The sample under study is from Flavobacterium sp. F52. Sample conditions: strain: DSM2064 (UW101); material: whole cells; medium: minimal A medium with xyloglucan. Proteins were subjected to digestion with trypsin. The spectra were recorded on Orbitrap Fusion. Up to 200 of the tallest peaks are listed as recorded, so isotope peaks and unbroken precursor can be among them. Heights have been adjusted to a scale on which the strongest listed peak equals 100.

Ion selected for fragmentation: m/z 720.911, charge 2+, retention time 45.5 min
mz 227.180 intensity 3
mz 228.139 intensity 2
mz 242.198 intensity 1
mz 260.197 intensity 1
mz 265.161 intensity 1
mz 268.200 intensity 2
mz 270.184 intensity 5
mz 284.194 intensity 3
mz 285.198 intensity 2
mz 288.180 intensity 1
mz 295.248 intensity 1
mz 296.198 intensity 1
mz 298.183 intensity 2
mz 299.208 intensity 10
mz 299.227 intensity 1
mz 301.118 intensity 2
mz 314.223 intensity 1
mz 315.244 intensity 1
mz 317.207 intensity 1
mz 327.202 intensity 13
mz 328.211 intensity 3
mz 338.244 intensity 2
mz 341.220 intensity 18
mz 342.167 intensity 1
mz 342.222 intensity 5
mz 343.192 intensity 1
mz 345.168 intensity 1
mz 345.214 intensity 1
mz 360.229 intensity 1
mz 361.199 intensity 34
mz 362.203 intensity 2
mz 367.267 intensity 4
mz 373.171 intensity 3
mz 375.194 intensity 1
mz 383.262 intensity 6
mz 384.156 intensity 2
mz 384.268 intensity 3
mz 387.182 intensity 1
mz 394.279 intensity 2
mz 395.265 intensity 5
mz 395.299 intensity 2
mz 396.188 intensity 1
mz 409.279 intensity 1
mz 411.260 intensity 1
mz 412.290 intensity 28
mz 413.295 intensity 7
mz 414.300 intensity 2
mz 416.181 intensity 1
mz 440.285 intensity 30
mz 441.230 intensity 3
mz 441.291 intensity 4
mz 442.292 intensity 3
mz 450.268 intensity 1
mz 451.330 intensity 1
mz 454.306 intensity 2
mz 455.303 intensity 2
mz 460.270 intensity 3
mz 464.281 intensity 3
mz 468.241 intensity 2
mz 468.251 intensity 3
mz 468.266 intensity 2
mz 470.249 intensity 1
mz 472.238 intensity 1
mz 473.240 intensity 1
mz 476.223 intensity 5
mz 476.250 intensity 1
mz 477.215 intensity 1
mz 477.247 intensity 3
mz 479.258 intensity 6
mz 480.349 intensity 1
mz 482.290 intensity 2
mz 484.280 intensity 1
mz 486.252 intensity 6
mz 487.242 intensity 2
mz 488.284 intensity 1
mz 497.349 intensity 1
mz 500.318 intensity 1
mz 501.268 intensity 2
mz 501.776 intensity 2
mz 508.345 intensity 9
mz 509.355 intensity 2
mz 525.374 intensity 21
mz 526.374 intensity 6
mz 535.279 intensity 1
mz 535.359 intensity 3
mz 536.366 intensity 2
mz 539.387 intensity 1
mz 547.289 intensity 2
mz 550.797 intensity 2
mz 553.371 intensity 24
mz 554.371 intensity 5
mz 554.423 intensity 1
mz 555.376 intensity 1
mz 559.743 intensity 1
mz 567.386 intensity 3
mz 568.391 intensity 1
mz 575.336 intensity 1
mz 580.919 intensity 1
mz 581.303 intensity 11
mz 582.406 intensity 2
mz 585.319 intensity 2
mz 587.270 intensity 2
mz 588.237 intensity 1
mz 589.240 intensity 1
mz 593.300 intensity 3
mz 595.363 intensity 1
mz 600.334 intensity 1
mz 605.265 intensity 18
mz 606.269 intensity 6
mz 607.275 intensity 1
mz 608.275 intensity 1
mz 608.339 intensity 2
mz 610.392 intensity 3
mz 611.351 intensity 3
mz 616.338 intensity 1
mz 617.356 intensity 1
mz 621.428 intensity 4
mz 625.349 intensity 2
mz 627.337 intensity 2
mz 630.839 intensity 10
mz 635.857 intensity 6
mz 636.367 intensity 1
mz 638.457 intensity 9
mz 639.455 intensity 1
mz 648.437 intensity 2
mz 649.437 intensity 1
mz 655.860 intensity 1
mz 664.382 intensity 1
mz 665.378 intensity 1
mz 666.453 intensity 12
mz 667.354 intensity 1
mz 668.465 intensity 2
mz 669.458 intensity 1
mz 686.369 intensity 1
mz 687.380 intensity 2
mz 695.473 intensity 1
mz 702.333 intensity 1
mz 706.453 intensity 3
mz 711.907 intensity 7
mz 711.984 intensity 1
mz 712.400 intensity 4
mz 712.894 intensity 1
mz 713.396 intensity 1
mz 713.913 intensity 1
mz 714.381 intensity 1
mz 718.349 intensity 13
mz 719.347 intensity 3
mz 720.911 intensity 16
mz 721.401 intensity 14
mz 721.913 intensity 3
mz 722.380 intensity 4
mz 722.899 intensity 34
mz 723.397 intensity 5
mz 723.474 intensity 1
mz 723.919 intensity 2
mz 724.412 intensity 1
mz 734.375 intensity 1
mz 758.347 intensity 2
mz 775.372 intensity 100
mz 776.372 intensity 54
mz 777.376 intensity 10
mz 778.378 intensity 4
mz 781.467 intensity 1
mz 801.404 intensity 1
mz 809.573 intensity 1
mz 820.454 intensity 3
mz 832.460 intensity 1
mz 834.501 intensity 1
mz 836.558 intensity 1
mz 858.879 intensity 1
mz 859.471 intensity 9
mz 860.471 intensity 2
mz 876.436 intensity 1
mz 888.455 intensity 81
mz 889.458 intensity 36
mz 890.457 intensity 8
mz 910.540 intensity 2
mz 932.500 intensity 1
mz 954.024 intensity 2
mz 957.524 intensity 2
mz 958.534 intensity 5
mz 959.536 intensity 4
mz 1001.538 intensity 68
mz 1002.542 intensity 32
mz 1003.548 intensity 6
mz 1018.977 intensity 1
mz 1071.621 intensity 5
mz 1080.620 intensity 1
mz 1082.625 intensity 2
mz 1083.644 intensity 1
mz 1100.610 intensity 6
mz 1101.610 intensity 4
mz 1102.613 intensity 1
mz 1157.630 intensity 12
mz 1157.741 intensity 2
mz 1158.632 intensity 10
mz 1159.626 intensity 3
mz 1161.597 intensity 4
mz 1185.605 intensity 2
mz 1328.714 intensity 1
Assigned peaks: 361.199 [y2 +WR], 476.223 [y3 +D], 605.265 [y4 +E], 718.349 [y5 +L], 775.372 [y6 +G], 888.455 [y7 +L], 1001.538 [y8 +L], 501.268 [y8²⁺], 1100.610 [y9 +V], 1157.630 [y10 +G], 635.857 [y11²⁺ +L], 284.194 [b3 +IGL], 341.220 [b4 +G], 440.285 [b5 +V], 553.371 [b6 +L], 666.453 [b7 +L], 723.474 [b8 +G], 836.558 [b9 +L], 1080.620 [b11 +ED], 588.237 [y4-NH3], 758.347 [y6-NH3], 655.860 [y12-NH3²⁺], 535.359 [b6-H2O], 648.437 [b7-H2O], 412.290 [a5], 525.374 [a6], 638.457 [a7], 711.907 [parent-H2O²⁺], 712.400 [parent-NH3²⁺], 720.911 [parent²⁺], 327.202 [GLGV internal], 383.262 [LGVL internal], 342.222 [b4 13C], 362.203 [y2 13C], 384.268 [LGVL internal 13C], 413.295 [a5 13C], 414.300 [a5 13C2], 441.291 [b5 13C], 526.374 [a6 13C], 536.366 [b6-H2O 13C], 554.371 [b6 13C], 555.376 [b6 13C2], 606.269 [y4 13C], 607.275 [y4 13C2], 608.275 [y4 13C3], 639.455 [a7 13C], 649.437 [b7-H2O 13C], 719.347 [y5 13C], 776.372 [y6 13C], 777.376 [y6 13C2], 778.378 [y6 13C3], 889.458 [y7 13C], 890.457 [y7 13C2], 1002.542 [y8 13C], 1003.548 [y8 13C2], 1101.610 [y9 13C], 1102.613 [y9 13C2], 1158.632 [y10 13C], 1159.626 [y10 13C2]
Proposed peptides:
1) IGLGVLLGLEDWR [99%]
Formula: C67H109N17O18 | Intensity explained: 69% | Bond coverage: 10 of 12